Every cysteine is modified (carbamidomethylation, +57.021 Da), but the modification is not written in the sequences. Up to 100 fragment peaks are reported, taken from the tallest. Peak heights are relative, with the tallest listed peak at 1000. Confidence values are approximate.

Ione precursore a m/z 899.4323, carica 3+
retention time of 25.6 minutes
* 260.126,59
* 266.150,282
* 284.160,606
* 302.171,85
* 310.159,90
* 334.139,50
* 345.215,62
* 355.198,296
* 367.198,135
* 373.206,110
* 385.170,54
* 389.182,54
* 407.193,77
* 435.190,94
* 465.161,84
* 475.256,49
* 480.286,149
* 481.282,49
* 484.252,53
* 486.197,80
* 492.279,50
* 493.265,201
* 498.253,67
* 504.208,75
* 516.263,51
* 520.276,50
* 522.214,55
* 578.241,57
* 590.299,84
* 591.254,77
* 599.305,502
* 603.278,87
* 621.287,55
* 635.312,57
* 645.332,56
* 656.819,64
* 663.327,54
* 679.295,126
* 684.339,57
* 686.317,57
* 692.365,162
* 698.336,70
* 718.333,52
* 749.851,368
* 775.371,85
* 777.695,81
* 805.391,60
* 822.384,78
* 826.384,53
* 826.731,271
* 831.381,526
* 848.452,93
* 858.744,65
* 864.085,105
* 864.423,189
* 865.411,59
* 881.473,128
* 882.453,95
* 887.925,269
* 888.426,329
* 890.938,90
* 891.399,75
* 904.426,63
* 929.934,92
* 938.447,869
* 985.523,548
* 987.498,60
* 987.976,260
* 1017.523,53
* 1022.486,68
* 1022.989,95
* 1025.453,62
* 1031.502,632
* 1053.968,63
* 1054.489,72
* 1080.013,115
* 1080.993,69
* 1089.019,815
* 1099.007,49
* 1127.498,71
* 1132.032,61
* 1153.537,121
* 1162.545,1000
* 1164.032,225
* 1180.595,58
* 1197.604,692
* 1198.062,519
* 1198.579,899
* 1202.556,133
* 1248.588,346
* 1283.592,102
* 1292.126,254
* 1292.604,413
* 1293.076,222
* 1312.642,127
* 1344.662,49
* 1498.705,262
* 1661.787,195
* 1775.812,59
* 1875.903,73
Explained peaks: 260.126 int(STA), 284.160 b3-H2O+, 302.171 b3+, 334.139 int(AFD), 345.215 a4+, 355.198 b4-H2O+, 367.198 y3+, 373.206 b4+, 407.193 int(STAF), 435.190 int(TAFD), 465.161 int(YGED), 480.286 y4+, 484.252 y8-H2O++, 492.279 a5+, 493.265 y8++, 520.276 b5+, 590.299 y10-H2O++, 599.305 y10++, 635.312 b6+, 656.819 y11++, 692.365 y6+, 718.333 int(PDHRPD), 749.851 y13++, 822.384 y14-H2O++, 831.381 y14++, 848.452 y7+, 887.925 y15++, 888.426 y15++ M+1, 904.426 b9-H2O+, 929.934 y16-NH3++, 938.447 y16++, 985.523 y8+, 987.976 y17++, 1017.523 b10-H2O+, 1022.486 y18-H2O++, 1022.989 y18-NH3++, 1031.502 y18++, 1080.013 y19-H2O++, 1089.019 y19++, 1153.537 y20-H2O++, 1162.545 y20++, 1180.595 b11-H2O+, 1197.604 y10+, 1198.062 y21++, 1198.579 b11+, 1248.588 y22++, 1283.592 y23-NH3++, 1292.126 y23++, 1312.642 y11+, 1498.705 y13+, 1875.903 y16+
Peptide call: LSTAFDSVTLYGEDPDHRPDIYGK
Confidence: 99%
Mass error: -0.6 ppm
Bonds covered: 18 of 23
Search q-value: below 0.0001
Protein's organism: Myxococcus xanthus
Precursor neutral mass: 2695.275 Da

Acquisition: Sample species: Myxococcus xanthus. Cells with biotin 100 µM and cephalexin 35 µg/ml for 4 h; RIPA lysis, streptavidin bead enrichment, on-bead trypsin digest, C18 desalting; nanoLC C18 40 min gradient, Orbitrap Exploris 480, data-dependent acquisition. The protein sample was treated with trypsin for digestion. Which instrument and fragmentation? Orbitrap Exploris 480 and HCD.